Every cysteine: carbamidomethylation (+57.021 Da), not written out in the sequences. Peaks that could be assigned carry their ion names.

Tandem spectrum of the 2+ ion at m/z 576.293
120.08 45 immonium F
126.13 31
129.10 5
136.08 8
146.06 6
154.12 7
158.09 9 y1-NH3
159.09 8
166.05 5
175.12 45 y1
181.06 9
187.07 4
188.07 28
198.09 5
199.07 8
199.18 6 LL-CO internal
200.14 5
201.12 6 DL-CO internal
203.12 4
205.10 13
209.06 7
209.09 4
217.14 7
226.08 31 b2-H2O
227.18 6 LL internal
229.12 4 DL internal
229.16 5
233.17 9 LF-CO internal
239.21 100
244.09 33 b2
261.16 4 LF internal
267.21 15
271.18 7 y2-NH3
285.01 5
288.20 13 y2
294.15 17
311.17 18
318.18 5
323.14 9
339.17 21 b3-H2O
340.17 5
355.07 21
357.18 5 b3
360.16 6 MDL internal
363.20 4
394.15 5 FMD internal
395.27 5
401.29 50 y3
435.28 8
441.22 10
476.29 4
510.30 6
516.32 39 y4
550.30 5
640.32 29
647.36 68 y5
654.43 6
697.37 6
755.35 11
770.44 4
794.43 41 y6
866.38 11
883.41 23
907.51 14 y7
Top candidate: ENLFMDLLR with an M+1 precursor (90%)
Modified residues: none | Formula: C51H83N13O15S | Explained intensity: 49% | Bond coverage: 7 of 8 | From protein: Nuclear pore complex protein Nup205 (NUP205, Q92621) | Species: Homo sapiens | Observed mass: 1150.571 Da (M+1 peak) | Order not fixed by the main ion series: E1-N2

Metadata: The sample was prepared from Homo sapiens. Peptides were generated by digestion with trypsin. Peptides were fragmented with HCD.